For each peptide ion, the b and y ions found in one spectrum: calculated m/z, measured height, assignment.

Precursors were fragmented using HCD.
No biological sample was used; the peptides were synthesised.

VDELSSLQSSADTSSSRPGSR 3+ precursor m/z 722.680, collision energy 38
(175.119,0.21) [y1] (215.103,0.80) [b2] (344.145,0.57) [b3] (416.225,0.43) [y4] (417.215,0.09) [y8++] (457.229,0.04) [b4]
(467.739,0.80) [y9++] (525.252,0.07) [y10++] (560.771,0.06) [y11++] (604.287,0.15) [y12++] (647.803,0.38) [y13++] (711.832,0.39) [y14++]
(768.374,0.27) [y15++] (811.890,0.55) [y16++] (833.422,0.05) [y8] (855.406,1.00) [y17++] (911.948,0.22) [y18++] (934.470,0.13) [y9]
(976.469,0.16) [y19++] (1033.983,0.12) [y20++] (1294.598,0.05) [y13]

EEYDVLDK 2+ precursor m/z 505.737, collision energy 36
(147.113,0.45) [y1] (259.092,0.10) [b2] (262.140,1.00) [y2] (375.224,0.75) [y3] (376.695,0.02) [y6++] (474.292,0.44) [y4]
(589.319,0.57) [y5] (752.383,0.33) [y6] (881.425,0.03) [y7]

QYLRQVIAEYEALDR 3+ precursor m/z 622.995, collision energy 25
(175.119,0.47) [y1] (290.146,0.40) [y2] (345.190,0.65) [b5++] (394.724,0.73) [b6++] (403.230,0.24) [y3] (474.267,0.74) [y4]
(486.785,0.27) [b8++] (603.310,0.75) [y5] (766.373,0.92) [y6] (788.428,0.75) [y13++] (788.441,0.75) [b6] (869.960,0.20) [y14++]
(895.416,0.58) [y7] (901.525,0.31) [b7] (966.453,1.00) [y8] (972.562,0.23) [b8] (1079.537,0.20) [y9] (1101.605,0.23) [b9]

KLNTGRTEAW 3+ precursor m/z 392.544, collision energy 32
(205.097,1.00) [y1] (242.186,0.13) [b2] (276.134,0.11) [y2] (335.703,0.06) [b6++] (356.229,0.06) [b3] (386.227,0.09) [b7++]
(450.749,0.89) [b8++] (486.267,0.32) [b9++] (662.326,0.03) [y5] (719.347,0.02) [y6] (900.490,0.16) [b8]